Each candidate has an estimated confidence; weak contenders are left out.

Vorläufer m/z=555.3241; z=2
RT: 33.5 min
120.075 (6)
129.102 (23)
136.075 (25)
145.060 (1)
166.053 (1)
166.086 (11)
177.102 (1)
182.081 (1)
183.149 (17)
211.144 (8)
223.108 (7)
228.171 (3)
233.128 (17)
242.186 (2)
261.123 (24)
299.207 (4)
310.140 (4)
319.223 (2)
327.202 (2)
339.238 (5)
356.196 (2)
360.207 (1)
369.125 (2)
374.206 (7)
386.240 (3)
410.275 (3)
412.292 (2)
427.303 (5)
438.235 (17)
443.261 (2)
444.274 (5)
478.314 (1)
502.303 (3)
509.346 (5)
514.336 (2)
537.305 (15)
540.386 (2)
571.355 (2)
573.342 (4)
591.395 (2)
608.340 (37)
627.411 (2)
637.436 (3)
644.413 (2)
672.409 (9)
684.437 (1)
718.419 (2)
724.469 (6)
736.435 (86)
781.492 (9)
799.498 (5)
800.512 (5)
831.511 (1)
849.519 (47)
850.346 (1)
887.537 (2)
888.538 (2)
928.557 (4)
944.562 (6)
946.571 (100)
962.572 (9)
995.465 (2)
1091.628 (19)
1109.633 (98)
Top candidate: YPIKAVKSGF [secure, 99%]
Modifications: none
Elemental formula: C54H84N12O13
Intensity explained: 85%
Bonds covered: 9 of 9
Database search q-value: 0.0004
From protein: 1-phosphatidylinositol 4,5-bisphosphate phosphodiesterase gamma-2 (PLCG2, P16885)
Residues: 1153-1162
Species: Homo sapiens
Stretches of unproven order: none
Marked peaks: immonium Y 136.075; internal SG 145.060; y1 166.086; internal PI-CO 183.149; internal PI 211.144; y2 223.108; internal VK 228.171; a2 233.128; internal IK 242.186; b2 261.123; internal KAV 299.207; y3 310.140; internal PIK 339.238; b3-H2O 356.196; y7-NH3^2 360.207; b3 374.206; internal AVKS 386.240; internal PIKA 410.275; internal IKAV 412.292; internal KAVK 427.303; y4 438.235; b8^2 444.274; b4 502.303; internal PIKAV 509.346; y5 537.305; b5 573.342; y6 608.340; internal PIKAVK 637.436; a6 644.413; b6 672.409; y7-H2O 718.419; y7 736.435; b7 800.512; y8-H2O 831.511; y8 849.519; b8 887.537; b8 isotope 888.538; y9-H2O 928.557; b9 944.562; y9 946.571; parent 1109.633

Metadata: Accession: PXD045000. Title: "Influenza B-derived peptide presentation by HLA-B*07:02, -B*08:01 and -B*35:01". The specimen is from Homo sapiens. Sample conditions: strain: C1R.B*35:01; material: B-lymphoblastoid cells; genotype: transfected with HLA-B*35:01; treatment: uninfected; extract: HLA class I peptides immunopurified with W6/32 antibody; fraction: pool 6. Proteolytic digestion was not part of the sample preparation. Note that the instrument was Q Exactive.